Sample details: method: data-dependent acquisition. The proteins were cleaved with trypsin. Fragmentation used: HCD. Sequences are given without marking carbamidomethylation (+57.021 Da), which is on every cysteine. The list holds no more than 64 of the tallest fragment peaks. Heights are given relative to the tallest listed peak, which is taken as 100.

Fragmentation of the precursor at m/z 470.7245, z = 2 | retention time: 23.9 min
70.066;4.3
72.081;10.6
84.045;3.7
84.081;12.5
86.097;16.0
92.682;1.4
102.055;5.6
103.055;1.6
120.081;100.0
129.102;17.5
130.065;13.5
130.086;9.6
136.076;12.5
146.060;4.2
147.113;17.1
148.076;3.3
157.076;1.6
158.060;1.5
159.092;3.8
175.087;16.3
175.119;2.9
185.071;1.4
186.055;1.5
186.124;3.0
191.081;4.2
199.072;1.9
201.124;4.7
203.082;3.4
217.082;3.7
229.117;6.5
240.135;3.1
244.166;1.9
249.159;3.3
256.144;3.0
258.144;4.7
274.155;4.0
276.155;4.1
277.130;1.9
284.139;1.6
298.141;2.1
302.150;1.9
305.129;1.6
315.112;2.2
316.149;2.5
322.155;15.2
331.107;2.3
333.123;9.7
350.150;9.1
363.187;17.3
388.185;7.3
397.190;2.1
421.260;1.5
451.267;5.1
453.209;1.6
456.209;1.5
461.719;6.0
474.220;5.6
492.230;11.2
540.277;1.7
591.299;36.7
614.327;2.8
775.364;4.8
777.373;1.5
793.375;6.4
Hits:
#1 FW[+15.9949]VESEK	90%
PTMs: oxidation on W2
Chemical formula: C44H61N9O14
Matched intensity: 71%
Bond coverage: 6 of 6
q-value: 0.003
Measured neutral mass: 939.434 Da
Residues the ladder does not order: none
Identified fragments: 147.113 (y1), 276.155 (y2), 363.187 (y3), 492.230 (y4), 591.299 (y5), 793.375 (y6), 397.190 (y6++), 350.150 (b2), 129.102 (y1-H2O), 130.086 (y1-NH3), 258.144 (y2-H2O), 474.220 (y4-H2O), 775.364 (y6-H2O), 388.185 (y6-H2O++), 322.155 (a2), 461.719 (parent-H2O++), 199.072 (int ES-H2O), 201.124 (int VE-CO), 217.082 (int ES), 229.117 (int VE), 274.155 (int W[+15.9949]V-CO), 298.141 (int VES-H2O), 302.150 (int W[+15.9949]V), 316.149 (int VES), 72.081 (imm. V), 84.045 (imm. E-H2O), 84.081 (imm. K-NH3), 102.055 (imm. E), 120.081 (imm. F), 159.092 (imm. W)